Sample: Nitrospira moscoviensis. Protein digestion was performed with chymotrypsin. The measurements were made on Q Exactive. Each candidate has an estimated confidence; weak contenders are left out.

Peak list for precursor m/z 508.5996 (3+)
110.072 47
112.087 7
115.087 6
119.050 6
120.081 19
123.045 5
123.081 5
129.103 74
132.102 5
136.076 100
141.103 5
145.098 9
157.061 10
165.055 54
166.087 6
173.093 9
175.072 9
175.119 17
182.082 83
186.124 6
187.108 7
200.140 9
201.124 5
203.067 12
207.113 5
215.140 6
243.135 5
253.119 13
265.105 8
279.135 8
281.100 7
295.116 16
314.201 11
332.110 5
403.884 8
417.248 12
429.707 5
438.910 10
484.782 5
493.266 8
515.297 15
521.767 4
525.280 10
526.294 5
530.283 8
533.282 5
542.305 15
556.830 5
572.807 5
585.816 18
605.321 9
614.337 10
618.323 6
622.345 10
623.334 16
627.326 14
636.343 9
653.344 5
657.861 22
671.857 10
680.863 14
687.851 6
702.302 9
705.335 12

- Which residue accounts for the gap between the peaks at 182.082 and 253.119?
  A difference of 71.037 is observed; it matches alanine (A), residue mass 71.037.

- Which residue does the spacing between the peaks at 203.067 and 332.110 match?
  Subtraction gives 129.043, which matches the residue mass of glutamate (E) (129.043).

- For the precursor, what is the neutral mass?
  It comes to 1522.777 Da, via (m/z − 1.00728) × 3.

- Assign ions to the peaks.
  182.082	y1 +Y
253.119	y2 +A
203.067	b2 +SD
332.110	b3 +E
702.302	b6 +VRD
429.707	b7(2+) +R
521.767	b9(2+) +IA
585.816	b10(2+) +K
636.343	b11(2+) +T
671.857	b12(2+) +A
175.072	a2
112.087	Imm-R-NH3
136.076	Imm-Y

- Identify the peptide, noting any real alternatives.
  SDEVRDRIAKTAY
Probability correct: 99%
Alternative assignments: none in contention

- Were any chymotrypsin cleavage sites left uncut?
  None.

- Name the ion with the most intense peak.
  m/z 136.076 is labelled Imm-Y, which refers to the immonium ion of tyrosine.

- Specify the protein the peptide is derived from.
  DUF2934 domain-containing protein (NITMOv2_2963, A0A0K2GEJ1), residues 30 to 42.